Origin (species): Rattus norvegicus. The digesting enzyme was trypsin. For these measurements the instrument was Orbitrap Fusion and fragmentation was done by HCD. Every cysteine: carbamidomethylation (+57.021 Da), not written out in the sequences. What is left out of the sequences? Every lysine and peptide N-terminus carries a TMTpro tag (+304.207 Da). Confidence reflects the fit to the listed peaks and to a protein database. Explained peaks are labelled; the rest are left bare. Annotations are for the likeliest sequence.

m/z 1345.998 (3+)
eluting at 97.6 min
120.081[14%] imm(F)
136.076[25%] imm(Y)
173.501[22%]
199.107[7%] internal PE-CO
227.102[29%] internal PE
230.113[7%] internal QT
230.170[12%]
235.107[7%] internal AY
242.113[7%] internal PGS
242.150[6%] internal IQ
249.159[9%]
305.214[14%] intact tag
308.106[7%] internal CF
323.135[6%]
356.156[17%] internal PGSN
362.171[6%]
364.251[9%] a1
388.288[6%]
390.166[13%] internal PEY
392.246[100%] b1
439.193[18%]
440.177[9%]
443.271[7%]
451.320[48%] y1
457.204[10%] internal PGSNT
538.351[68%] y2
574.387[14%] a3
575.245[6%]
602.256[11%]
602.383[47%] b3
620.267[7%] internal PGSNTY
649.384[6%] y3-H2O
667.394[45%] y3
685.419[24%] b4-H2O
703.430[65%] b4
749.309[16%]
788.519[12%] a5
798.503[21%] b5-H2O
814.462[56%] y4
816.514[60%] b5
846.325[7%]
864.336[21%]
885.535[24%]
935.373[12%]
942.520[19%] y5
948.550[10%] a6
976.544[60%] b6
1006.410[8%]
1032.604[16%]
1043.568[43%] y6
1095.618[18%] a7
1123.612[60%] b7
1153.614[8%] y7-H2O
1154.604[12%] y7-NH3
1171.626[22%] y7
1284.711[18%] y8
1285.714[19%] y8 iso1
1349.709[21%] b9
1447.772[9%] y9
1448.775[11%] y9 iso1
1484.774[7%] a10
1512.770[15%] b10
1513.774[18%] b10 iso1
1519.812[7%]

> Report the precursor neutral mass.
The expression (m/z − 1.00728) × 3 evaluates to 4034.972 Da.

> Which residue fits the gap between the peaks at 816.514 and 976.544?
The peaks are 160.030 apart, matching cysteine (C) with carbamidomethylation with residue mass 160.031.

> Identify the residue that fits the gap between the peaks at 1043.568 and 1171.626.
The difference is 128.058, which corresponds to glutamine (Q), residue mass 128.059.

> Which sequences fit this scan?
SPLTICFPEYPGSNTYEDAAAYIQTQFESK, firm, 99%

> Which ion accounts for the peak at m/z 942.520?
Ion y5 is the peak at m/z 942.520: the last 5 residues (QFESK), charge 1+.

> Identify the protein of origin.
Guanine nucleotide-binding protein G(o) subunit alpha (Gnao1, P59215), residues 282 to 311.